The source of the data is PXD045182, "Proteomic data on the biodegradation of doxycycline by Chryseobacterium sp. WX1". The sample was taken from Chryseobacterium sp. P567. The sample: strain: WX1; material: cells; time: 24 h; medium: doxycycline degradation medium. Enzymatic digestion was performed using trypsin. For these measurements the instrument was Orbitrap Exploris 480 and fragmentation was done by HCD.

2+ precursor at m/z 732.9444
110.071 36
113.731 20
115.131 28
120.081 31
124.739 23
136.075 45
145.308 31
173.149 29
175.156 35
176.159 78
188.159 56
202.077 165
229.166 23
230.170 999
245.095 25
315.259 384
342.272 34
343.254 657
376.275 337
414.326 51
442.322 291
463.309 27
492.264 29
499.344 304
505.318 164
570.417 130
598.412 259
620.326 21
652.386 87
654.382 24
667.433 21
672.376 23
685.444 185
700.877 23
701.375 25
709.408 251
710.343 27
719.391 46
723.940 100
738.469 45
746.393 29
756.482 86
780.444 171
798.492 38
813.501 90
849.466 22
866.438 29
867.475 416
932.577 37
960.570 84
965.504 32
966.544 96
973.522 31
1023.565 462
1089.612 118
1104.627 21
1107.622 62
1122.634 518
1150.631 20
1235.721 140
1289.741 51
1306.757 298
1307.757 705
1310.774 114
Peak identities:
m/z 120.081: imm(F)
m/z 230.170: cleaved tag
m/z 315.259: a(1)
m/z 343.254: b(1)
m/z 376.275: y(1)
m/z 414.326: a(2)
m/z 442.322: b(2)
m/z 499.344: b(3)
m/z 505.318: y(2)
m/z 570.417: a(4)
m/z 598.412: b(4)
m/z 652.386: y(3)
m/z 667.433: b(5)-H2O
m/z 685.444: b(5)
m/z 709.408: y(4)
m/z 723.940: prec-H2O++
m/z 738.469: b(6)-H2O
m/z 756.482: b(6)
m/z 780.444: y(5)
m/z 813.501: b(7)
m/z 849.466: y(6)-H2O
m/z 867.475: y(6)
m/z 932.577: a(8)
m/z 960.570: b(8)
m/z 966.544: y(7)
m/z 1023.565: y(8)
m/z 1089.612: b(9)
m/z 1104.627: y(9)-H2O
m/z 1122.634: y(9)
Match: (+229.16)-IVGVSAGFEK(+229.16)
Probability correct: 0.99
PTMs: a TMT 6/10/11-plex tag on the N-terminus and a TMT 6/10/11-plex tag on K10
Elemental formula: C62[13C]8H115N13[15N]2O18
Monoisotopic mass: 1463.8754 Da
Precursor error: -0.8 ppm
Neutral mass: 1463.874 Da
Peptide ends: one end was not made by the enzyme
Residues the ladder does not order: none